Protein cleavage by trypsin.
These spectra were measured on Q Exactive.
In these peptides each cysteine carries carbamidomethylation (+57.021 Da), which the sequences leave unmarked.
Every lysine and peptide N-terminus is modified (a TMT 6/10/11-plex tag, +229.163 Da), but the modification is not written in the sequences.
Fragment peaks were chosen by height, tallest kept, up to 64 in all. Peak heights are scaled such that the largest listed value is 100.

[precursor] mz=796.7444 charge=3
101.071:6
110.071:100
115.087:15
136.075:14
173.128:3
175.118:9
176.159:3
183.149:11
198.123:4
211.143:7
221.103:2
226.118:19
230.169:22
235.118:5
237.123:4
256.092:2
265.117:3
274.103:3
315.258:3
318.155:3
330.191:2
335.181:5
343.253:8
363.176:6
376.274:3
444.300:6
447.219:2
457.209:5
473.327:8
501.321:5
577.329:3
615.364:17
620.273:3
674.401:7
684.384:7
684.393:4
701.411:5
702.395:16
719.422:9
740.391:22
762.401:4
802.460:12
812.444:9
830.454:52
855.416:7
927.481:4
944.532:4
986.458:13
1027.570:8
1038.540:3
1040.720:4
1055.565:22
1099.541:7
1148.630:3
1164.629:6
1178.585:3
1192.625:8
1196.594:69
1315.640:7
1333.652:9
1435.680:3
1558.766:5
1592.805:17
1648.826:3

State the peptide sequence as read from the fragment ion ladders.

A precursor at m/z 796.7444 with charge 3+ means a neutral mass of 2387.211 Da.

y series, C-terminal residue first, counted from water plus a proton (19.018):
y1 175.118: +156.100 = R
y? 577.329: +402.211 = a gap, left open
y? 740.391: +163.062 = Y
y? 855.416: +115.025 = D
y? 986.458: +131.042 = M
y? 1099.541: +113.083 = L/I
y? 1196.594: +97.053 = P
y? 1333.652: +137.058 = H
y? 1558.766: +225.114 = a gap that could be P + Q
End of the y ladder to MH+: 829.45 = a gap, left open

From the N-terminus, the b series, with one proton (1.007) as its origin:
b1 343.253: +342.246 = L/I with the terminal +229.16
b2 444.300: +101.047 = T
b3 501.321: +57.021 = G
b4 615.364: +114.043 = N
b5 702.395: +87.031 = S
b6 830.454: +128.059 = Q
b8 1055.565: +225.111 = a gap that could be P + Q
b9 1192.625: +137.060 = H
b? 1648.826: +456.201 = a gap, left open

So far the sequence reads LTGNSQ(225.111 Da)HPLMDY(402.211 Da)R, with masses in place of the unread parts. L = Leu or Ile.

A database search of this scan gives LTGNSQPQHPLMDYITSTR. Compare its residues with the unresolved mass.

Gap 225.111 -> PQ (225.111)
Gap 402.211 -> ITST (402.211)
Peptide mass: 2387.211 Da (calculated).

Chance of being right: 0.99
Explained peaks: 175.118 y1; 577.329 y5; 740.391 y6; 855.416 y7; 986.458 y8; 1099.541 y9; 1196.594 y10; 1333.652 y11; 1558.766 y13; 343.253 b1; 444.300 b2; 501.321 b3; 615.364 b4; 702.395 b5; 830.454 b6; 1055.565 b8; 1192.625 b9; 1648.826 b13; 447.219 y4-NH3; 1178.585 y10-H2O; 1315.640 y11-H2O; 684.384 b5-H2O; 812.444 b6-H2O; 1038.540 b8-NH3; 315.258 a1; 473.327 a3; 674.401 a5; 802.460 a6; 1027.570 a8; 1164.629 a9; 183.149 PL-CO internal; 198.123 QP-CO internal; 211.143 PL internal; 226.118 QP internal; 235.118 HP internal; 363.176 PQH internal; 457.209 PLMD internal; 620.273 PLMDY internal; 101.071 imm(Q); 110.071 imm(H); 136.075 imm(Y); 230.169 cleaved tag